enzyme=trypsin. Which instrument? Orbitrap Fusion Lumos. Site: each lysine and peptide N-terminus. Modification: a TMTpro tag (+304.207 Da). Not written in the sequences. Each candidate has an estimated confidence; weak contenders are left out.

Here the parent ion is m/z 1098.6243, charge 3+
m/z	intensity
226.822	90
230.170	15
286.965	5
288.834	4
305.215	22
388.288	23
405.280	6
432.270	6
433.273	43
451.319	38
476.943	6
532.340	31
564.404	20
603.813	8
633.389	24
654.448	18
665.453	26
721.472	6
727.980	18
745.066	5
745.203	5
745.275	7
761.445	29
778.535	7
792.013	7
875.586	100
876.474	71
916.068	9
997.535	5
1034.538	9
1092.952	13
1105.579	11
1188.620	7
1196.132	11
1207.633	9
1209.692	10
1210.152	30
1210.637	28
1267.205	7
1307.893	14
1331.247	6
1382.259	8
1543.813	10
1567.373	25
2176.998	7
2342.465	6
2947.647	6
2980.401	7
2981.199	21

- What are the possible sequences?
  QVTQN(+0.98)GTATQETFQFKPLTLK
Probability correct: 0.99
Close rivals: -

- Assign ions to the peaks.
  305.215: cleaved tag, 405.280: a1, 433.273: b1, 451.319: y1, 532.340: b2, 564.404: y2, 633.389: b3, 654.448: y6++, 665.453: y3, 727.980: y7++, 761.445: b4, 778.535: y4, 792.013: y8++, 875.586: y5, 876.474: b5, 916.068: y10++, 1034.538: b7, 1092.952: parent-NH3+++, 1105.579: b8, 1188.620: b9-H2O, 1209.692: y16++, 1210.152: b16++, 1267.205: y17++, 1307.893: y6, 1331.247: y18++

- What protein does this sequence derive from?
  Fimbrial assembly protein (pilQ, Q6MPI6), residues 585 to 605.

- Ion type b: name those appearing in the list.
  b1, b2, b3, b4, b5, b7, b8 and b16.

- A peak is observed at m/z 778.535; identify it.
  m/z: 778.535 | Ion: y4 | Description: the last 4 residues (LTLK), charge 1+